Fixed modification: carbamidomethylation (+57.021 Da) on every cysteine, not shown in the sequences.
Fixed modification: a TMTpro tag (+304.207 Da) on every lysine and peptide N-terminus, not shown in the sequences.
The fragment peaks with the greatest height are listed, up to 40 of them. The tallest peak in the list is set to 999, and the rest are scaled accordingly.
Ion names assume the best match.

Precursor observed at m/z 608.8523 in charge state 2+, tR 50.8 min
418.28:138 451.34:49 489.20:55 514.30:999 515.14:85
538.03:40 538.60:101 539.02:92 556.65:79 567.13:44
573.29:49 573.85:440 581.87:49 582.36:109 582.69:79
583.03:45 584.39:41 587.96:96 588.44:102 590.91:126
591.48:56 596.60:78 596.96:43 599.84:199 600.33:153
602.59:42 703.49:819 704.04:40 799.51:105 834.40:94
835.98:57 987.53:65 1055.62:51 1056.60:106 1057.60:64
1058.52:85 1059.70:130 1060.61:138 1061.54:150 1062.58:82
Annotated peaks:
514.30 y5+
799.51 y8+
418.28 b1+
588.44 b3+
703.49 b4+
599.84 prec-H2O++
515.14 y5+ iso1
Ranking: {"IAVDAGPNR": 0.90}
Modifications: only the fixed ones
Chemical formula: C46[13C]7H90N14[15N]2O16
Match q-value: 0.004
Source protein: GmrSD restriction endonucleases C-terminal domain-containing protein (KY5_3305c, A0A291QA12)
Residues: 162-170
Neutral mass: 1215.690 Da
Peptide ends: one end was not made by the enzyme

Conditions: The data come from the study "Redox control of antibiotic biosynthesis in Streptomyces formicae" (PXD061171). Sample origin: Streptomyces formicae. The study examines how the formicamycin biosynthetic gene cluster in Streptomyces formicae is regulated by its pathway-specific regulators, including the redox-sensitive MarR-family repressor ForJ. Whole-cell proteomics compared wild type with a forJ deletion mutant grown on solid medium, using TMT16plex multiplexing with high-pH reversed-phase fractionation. The sample: material: whole-cell biomass; medium: SFM agar; time: 5 days growth. Proteins were cut into peptides with trypsin. Peptides were fragmented with CID and the spectra were recorded on Orbitrap Eclipse. MS2 resolution: low (0.5 m/z tolerance).